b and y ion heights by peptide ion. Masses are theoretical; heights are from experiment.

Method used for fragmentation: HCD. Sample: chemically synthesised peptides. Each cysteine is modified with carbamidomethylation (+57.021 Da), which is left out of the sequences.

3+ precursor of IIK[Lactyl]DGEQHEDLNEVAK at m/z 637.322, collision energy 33
147.113 197 y1
218.150 331 y2
227.175 147 b2
317.218 144 y3
427.292 68 b3
446.261 42 y4
527.762 137 y9^2
560.304 62 y5
591.791 26 y10^2
673.388 110 y6
684.823 391 y12^2
732.852 18 b12^2
742.337 436 y13^2
788.415 132 y7
797.373 17 b13^2
842.395 999 y14^2
898.937 232 y15^2
917.457 216 y8
1054.516 245 y9
1182.575 44 y10
1237.570 17 b10
1483.666 65 y13

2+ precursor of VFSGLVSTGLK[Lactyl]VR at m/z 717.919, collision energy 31
175.119 337 y1
247.144 188 b2
274.187 30 y2
334.176 48 b3
391.198 105 b4
416.748 23 y7^2
474.303 139 y3
504.282 248 b5
581.329 16 b11^2
587.388 49 y4
603.350 36 b6
644.409 151 y5
690.382 51 b7
745.457 169 y6
791.430 15 b8
832.489 999 y7
931.557 600 y8
1044.641 78 y9
1101.663 181 y10
1188.695 360 y11
1335.763 20 y12

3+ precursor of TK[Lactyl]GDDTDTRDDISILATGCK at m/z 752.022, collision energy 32
147.113 999 y1
180.100 32 b3^2
302.171 679 b2
307.143 31 y2
364.165 215 y3
403.164 34 b7^2
536.250 127 y5
690.294 123 b6
803.366 247 b14^2
805.321 62 b7
833.409 68 y15^2
849.450 154 y8
859.908 39 b15^2
890.923 92 y16^2
962.534 26 y9
976.947 160 y18^2
1077.005 14 y19^2
1177.497 42 b10
1348.689 112 y12
1405.608 14 b12